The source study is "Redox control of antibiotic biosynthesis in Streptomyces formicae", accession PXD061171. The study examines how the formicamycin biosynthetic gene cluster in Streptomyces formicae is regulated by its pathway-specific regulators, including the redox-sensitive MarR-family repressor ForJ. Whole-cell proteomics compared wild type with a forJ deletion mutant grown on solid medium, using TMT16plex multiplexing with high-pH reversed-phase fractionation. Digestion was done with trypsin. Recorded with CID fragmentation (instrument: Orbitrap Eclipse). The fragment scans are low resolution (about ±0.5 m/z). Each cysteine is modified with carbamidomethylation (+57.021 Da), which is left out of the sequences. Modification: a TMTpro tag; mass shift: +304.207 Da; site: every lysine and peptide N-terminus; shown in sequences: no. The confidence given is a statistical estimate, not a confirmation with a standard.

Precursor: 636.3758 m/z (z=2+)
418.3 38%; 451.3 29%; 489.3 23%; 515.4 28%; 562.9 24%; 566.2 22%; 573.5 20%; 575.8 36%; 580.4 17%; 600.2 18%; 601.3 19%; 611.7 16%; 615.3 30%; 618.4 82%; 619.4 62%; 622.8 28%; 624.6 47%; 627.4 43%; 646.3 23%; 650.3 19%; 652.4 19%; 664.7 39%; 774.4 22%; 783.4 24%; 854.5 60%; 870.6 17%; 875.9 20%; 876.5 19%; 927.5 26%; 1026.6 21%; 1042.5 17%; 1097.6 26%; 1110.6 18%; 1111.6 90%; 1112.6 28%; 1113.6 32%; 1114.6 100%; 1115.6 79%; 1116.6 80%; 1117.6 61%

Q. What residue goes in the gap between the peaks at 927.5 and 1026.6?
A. Subtraction gives 99.1, which matches the residue mass of valine (V) (99.1).

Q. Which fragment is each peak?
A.
ion	m/z
y7	783.4
y8 +A	854.5
b1 +L	418.3
b2 +A	489.3
b3 +Y	652.4
b5 +FA	870.6
b6 +G	927.5
b7 +V	1026.6
b8 +A	1097.6
parent-H2O++	627.4

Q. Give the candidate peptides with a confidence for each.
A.
1. LAYFAGVAR 99%

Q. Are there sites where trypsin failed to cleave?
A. Zero missed sites.

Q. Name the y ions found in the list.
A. y7 and y8.